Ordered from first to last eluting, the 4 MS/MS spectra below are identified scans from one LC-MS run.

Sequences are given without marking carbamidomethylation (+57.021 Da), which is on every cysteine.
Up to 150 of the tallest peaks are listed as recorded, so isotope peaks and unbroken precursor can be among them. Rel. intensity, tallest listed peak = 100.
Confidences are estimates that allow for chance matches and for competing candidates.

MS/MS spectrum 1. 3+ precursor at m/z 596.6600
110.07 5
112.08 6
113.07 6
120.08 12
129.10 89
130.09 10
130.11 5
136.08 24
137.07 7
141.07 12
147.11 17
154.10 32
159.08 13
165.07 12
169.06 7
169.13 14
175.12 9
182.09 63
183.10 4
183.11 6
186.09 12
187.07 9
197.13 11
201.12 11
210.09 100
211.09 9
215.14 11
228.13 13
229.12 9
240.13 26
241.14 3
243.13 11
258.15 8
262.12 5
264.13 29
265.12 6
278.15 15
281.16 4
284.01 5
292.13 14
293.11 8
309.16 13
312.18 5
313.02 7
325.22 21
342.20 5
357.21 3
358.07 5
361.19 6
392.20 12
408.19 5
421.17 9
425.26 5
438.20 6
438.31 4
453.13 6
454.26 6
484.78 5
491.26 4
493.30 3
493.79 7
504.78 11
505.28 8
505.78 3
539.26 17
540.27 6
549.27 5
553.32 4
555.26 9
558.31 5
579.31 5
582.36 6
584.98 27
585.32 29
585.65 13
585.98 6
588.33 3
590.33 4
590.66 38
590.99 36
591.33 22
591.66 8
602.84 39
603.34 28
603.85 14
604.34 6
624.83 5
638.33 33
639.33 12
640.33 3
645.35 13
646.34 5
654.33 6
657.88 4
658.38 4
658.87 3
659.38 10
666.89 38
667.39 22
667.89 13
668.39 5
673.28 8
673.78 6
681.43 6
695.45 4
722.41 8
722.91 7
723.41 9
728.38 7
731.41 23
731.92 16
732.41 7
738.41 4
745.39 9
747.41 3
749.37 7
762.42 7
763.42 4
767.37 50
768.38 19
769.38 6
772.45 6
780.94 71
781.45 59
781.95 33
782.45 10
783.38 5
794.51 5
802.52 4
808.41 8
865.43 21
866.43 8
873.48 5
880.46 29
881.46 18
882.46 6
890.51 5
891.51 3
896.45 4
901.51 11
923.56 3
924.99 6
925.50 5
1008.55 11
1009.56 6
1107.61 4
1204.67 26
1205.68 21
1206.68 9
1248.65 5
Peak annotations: 147.11 is y1 +K | 278.15 is y2 +M | 392.20 is y3 +N | 539.26 is y4 +F | 638.33 is y5 +V | 767.37 is y6 +E | 880.46 is y7 +L | 1008.55 is y8 +K | 504.78 is y8 2+ | 1107.61 is y9 +V | 1204.67 is y10 +P | 602.84 is y10 2+ | 666.89 is y11 2+ +K | 731.41 is y12 2+ +E | 780.94 is y13 2+ +V | 129.10 is y1-H2O | 130.09 is y1-NH3 | 749.37 is y6-H2O | 657.88 is y11-H2O 2+ | 722.41 is y12-H2O 2+ | 210.09 is b2-H2O | 309.16 is b3-H2O | 438.20 is b4-H2O | 762.42 is b7-H2O | 890.51 is b8-H2O | 747.41 is b13-NH3 2+ | 590.66 is precursor-H2O 3+ | 169.13 is internal PV-CO | 197.13 is internal PV | 201.12 is internal VE-CO | 215.14 is internal LE-CO | 229.12 is internal VE | 240.13 is internal EK-H2O | 243.13 is internal LE | 258.15 is internal EK | 262.12 is internal FN | 325.22 is internal KPV | 342.20 is internal LEV | 357.21 is internal VEK | 361.19 is internal VFN | 438.31 is internal PVKL | 454.26 is internal VEKP | 120.08 is imm F | 130.11 is y1-H2O iso1 | 211.09 is b2-H2O iso1 | 241.14 is internal EK-H2O iso1 | 505.28 is y8 2+ iso1 | 505.78 is y8 2+ iso2 | 540.27 is y4 iso1 | 590.99 is precursor-H2O 3+ iso1 | 591.33 is precursor-H2O 3+ iso2 | 591.66 is precursor-H2O 3+ iso3 | 603.34 is y10 2+ iso1 | 603.85 is y10 2+ iso2 | 639.33 is y5 iso1 | 640.33 is y5 iso2 | 658.38 is y11-H2O 2+ iso1 | 658.87 is y11-H2O 2+ iso2 | 667.39 is y11 2+ iso1 | 667.89 is y11 2+ iso2 | 668.39 is y11 2+ iso3 | 722.91 is y12-H2O 2+ iso1 | 723.41 is y12-H2O 2+ iso2 | 731.92 is y12 2+ iso1 | 732.41 is y12 2+ iso2 | 763.42 is b7-H2O iso1 | 768.38 is y6 iso1 | 769.38 is y6 iso2 | 781.45 is y13 2+ iso1 | 781.95 is y13 2+ iso2 | 782.45 is y13 2+ iso3 | 881.46 is y7 iso1 | 882.46 is y7 iso2 | 891.51 is b8-H2O iso1 | 1009.56 is y8 iso1 | 1205.68 is y10 iso1 | 1206.68 is y10 iso2
Ranked matches:
  [Acetyl]-ANVEKPVKLEVFNMK (prob. 0.99)
Taxon: Homo sapiens

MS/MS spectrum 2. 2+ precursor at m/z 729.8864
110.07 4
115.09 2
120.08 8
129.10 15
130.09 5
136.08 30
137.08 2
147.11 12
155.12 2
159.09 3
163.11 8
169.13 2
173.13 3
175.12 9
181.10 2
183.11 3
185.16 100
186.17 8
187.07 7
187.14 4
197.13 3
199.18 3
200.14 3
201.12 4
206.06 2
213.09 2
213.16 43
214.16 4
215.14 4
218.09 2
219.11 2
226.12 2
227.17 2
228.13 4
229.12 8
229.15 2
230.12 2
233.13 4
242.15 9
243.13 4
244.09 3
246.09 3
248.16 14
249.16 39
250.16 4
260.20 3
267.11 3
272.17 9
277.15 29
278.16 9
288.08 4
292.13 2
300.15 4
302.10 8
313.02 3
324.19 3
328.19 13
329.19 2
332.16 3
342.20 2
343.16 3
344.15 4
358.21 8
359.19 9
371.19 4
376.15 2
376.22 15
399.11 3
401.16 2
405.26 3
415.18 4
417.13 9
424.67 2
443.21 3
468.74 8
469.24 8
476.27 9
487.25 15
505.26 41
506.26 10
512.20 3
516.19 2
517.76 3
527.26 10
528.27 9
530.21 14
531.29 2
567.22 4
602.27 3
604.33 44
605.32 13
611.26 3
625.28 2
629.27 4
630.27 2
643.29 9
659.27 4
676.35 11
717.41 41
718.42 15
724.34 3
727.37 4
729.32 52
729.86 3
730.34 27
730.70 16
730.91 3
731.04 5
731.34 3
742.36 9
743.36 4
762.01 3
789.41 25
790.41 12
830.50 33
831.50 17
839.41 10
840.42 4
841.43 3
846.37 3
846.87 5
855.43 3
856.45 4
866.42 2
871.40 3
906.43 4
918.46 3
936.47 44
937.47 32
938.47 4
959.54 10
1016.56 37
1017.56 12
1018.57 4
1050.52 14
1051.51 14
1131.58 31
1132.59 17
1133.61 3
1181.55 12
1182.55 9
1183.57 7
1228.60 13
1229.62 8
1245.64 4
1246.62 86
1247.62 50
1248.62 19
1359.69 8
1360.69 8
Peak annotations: 147.11 is y1 +K | 248.16 is y2 +T | 376.22 is y3 +Q | 505.26 is y4 +Q[Deamidated] | 604.33 is y5 +V | 717.41 is y6 +L | 830.50 is y7 +L | 959.54 is y8 +E | 1016.56 is y9 +G | 1131.58 is y10 +D | 1246.62 is y11 +D | 1359.69 is y12 +L | 213.16 is b2 +VL | 328.19 is b3 +D | 443.21 is b4 +D | 629.27 is b6 +GE | 742.36 is b7 +L | 129.10 is y1-H2O | 130.09 is y1-NH3 | 358.21 is y3-H2O | 359.19 is y3-NH3 | 487.25 is y4-H2O | 1228.60 is y11-H2O | 611.26 is b6-H2O | 724.34 is b7-H2O | 185.16 is a2 | 187.07 is internal GE | 199.18 is internal LL-CO | 201.12 is internal LD-CO | 215.14 is internal EL-CO | 227.17 is internal LL | 229.12 is internal LD | 230.12 is internal QT | 243.13 is internal EL | 288.08 is internal DDG | 300.15 is internal GEL | 302.10 is internal DGE | 342.20 is internal LVQ[Deamidated] | 344.15 is internal LDD | 415.18 is internal DGEL | 417.13 is internal DDGE | 186.17 is a2 iso1 | 214.16 is b2 iso1 | 329.19 is b3 iso1 | 506.26 is y4 iso1 | 718.42 is y6 iso1 | 743.36 is b7 iso1 | 1017.56 is y9 iso1 | 1018.57 is y9 iso2 | 1132.59 is y10 iso1 | 1247.62 is y11 iso1 | 1248.62 is y11 iso2 | 1360.69 is y12 iso1
Ranked matches:
  VLDDGELLVQ[Deamidated]QTK (prob. 0.99)
Taxon: Homo sapiens

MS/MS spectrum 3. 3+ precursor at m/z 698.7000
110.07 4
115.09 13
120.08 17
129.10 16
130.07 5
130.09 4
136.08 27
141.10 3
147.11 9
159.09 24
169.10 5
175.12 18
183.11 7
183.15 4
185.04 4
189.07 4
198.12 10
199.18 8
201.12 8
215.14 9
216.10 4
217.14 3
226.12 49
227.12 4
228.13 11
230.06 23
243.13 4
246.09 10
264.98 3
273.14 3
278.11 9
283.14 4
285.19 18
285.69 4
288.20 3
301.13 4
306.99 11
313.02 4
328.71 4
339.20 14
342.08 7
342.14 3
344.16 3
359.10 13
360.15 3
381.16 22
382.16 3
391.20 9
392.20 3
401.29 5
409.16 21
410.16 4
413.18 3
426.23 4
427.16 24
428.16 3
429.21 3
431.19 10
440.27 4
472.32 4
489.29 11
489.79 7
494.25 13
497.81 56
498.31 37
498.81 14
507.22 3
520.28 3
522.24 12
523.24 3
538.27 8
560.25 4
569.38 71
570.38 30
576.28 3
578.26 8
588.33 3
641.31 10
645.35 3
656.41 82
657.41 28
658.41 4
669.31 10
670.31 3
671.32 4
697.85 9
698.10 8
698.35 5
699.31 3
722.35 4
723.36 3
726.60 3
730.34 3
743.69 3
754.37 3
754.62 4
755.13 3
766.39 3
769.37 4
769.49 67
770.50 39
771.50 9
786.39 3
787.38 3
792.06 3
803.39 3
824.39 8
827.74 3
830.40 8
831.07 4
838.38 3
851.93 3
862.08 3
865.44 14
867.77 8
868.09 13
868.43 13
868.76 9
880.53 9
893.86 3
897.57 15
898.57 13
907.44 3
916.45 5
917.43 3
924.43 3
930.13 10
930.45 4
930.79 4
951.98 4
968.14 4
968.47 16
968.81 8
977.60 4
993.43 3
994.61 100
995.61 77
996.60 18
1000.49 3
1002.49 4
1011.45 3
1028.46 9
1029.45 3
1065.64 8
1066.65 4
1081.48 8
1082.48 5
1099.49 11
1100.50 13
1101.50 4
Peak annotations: 175.12 is y1 +R | 288.20 is y2 +L | 401.29 is y3 +L | 472.32 is y4 +A | 569.38 is y5 +P | 285.19 is y5 2+ | 656.41 is y6 +S | 328.71 is y6 2+ | 769.49 is y7 +L | 994.61 is y9 +PQ | 497.81 is y9 2+ | 1065.64 is y10 +A | 189.07 is b2 +MG | 246.09 is b3 +G | 409.16 is b4 +Y | 522.24 is b5 +L | 669.31 is b6 +F | 1028.46 is b10 | 1099.49 is b11 +A | 880.53 is y8-NH3 | 440.27 is y8-H2O 2+ | 489.29 is y9-NH3 2+ | 1081.48 is b11-H2O | 381.16 is a4 | 494.25 is a5 | 641.31 is a6 | 141.10 is internal AP-CO | 169.10 is internal AP | 183.11 is internal LS-H2O | 198.12 is internal PQ-CO | 201.12 is internal LS | 216.10 is internal SQ | 226.12 is internal PQ | 278.11 is internal GGY | 339.20 is internal PQL | 344.16 is internal GSQA | 391.20 is internal GGYL | 426.23 is internal PQLS | 120.08 is imm F | 136.08 is imm Y | 227.12 is internal PQ iso1 | 285.69 is y5 2+ iso1 | 382.16 is a4 iso1 | 392.20 is internal GGYL iso1 | 410.16 is b4 iso1 | 489.79 is y9-NH3 2+ iso1 | 498.31 is y9 2+ iso1 | 498.81 is y9 2+ iso2 | 523.24 is b5 iso1 | 570.38 is y5 iso1 | 657.41 is y6 iso1 | 658.41 is y6 iso2 | 670.31 is b6 iso1 | 770.50 is y7 iso1 | 771.50 is y7 iso2 | 995.61 is y9 iso1 | 1066.65 is y10 iso1 | 1082.48 is b11-H2O iso1 | 1100.50 is b11 iso1 | 1101.50 is b11 iso2
Ranked matches:
  MGGYLFSGSQAPQLSPALLR as its M+1 isotope (prob. 0.90)
Taxon: Homo sapiens

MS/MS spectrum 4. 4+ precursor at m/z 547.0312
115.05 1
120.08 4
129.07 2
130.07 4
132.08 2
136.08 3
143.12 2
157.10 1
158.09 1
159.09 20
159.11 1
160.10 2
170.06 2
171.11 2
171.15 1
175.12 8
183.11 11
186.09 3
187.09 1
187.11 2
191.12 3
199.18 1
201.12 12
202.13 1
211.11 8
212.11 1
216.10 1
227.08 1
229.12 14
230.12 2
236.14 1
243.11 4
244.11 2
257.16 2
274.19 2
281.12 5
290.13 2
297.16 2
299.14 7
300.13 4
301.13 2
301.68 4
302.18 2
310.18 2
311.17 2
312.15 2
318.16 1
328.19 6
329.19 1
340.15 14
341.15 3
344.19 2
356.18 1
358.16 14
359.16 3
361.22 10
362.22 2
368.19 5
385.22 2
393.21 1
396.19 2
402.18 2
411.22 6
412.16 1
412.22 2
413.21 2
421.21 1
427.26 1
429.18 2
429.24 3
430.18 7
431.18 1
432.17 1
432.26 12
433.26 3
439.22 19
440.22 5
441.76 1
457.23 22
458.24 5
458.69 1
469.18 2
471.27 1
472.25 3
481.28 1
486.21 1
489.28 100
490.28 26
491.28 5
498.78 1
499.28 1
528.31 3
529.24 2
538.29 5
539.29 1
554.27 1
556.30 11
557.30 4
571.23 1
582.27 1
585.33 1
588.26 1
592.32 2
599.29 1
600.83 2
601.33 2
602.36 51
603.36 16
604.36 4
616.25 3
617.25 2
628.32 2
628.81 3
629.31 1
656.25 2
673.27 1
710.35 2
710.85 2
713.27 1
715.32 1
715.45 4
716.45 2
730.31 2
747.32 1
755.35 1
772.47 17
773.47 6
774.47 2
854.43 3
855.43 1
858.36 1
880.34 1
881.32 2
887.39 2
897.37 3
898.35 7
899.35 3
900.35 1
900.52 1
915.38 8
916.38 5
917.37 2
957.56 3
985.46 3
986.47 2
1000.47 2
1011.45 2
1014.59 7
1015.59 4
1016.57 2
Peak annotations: 175.12 is y1 +R | 274.19 is y2 +V | 361.22 is y3 +S | 432.26 is y4 +A | 489.28 is y5 +G | 602.36 is y6 +L | 301.68 is y6 2+ | 715.45 is y7 +L | 772.47 is y8 +G | 900.52 is y9 +Q | 600.83 is y12 2+ +WGG | 229.12 is b2 +EV | 358.16 is b3 +E | 457.23 is b4 +V | 556.30 is b5 +V | 854.43 is b8 +PSN | 985.46 is b9 +M | 158.09 is y1-NH3 | 257.16 is y2-NH3 | 344.19 is y3-NH3 | 471.27 is y5-H2O | 472.25 is y5-NH3 | 236.14 is y5-H2O 2+ | 585.33 is y6-NH3 | 441.76 is y9-H2O 2+ | 498.78 is y11-H2O 2+ | 592.32 is y12-NH3 2+ | 211.11 is b2-H2O | 340.15 is b3-H2O | 439.22 is b4-H2O | 538.29 is b5-H2O | 201.12 is a2 | 429.24 is a4 | 528.31 is a5 | 115.05 is internal GG | 129.07 is internal GA | 143.12 is internal GL-CO | 159.11 is internal SV-CO | 171.11 is internal GL | 186.09 is internal GQ | 187.11 is internal SV | 216.10 is internal GAS | 243.11 is internal GGQ | 244.11 is internal WG | 281.12 is internal PSN-H2O | 299.14 is internal PSN | 300.13 is internal GGQG | 301.13 is internal WGG | 310.18 is internal VEV-H2O | 328.19 is internal VEV | 427.26 is internal VEVV | 429.18 is internal WGGQ | 430.18 is internal PSNM | 432.17 is internal NMW | 616.25 is internal PSNMW | 159.09 is imm W | 160.10 is imm W iso1 | 202.13 is a2 iso1 | 212.11 is b2-H2O iso1 | 230.12 is b2 iso1 | 302.18 is y6 2+ iso1 | 329.19 is internal VEV iso1 | 341.15 is b3-H2O iso1 | 359.16 is b3 iso1 | 362.22 is y3 iso1 | 431.18 is internal PSNM iso1 | 433.26 is y4 iso1 | 440.22 is b4-H2O iso1 | 490.28 is y5 iso1 | 491.28 is y5 iso2 | 499.28 is y11-H2O 2+ iso1 | 539.29 is b5-H2O iso1 | 557.30 is b5 iso1 | 601.33 is y12 2+ iso1 | 603.36 is y6 iso1 | 604.36 is y6 iso2 | 617.25 is internal PSNMW iso1 | 716.45 is y7 iso1 | 773.47 is y8 iso1 | 774.47 is y8 iso2 | 855.43 is b8 iso1 | 986.47 is b9 iso1
Ranked matches:
  EVEVVPSNMWGGQGLLGASVR (prob. 0.99)
Taxon: Homo sapiens

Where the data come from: Source species: Homo sapiens. Protease: trypsin. Precursors were fragmented using HCD.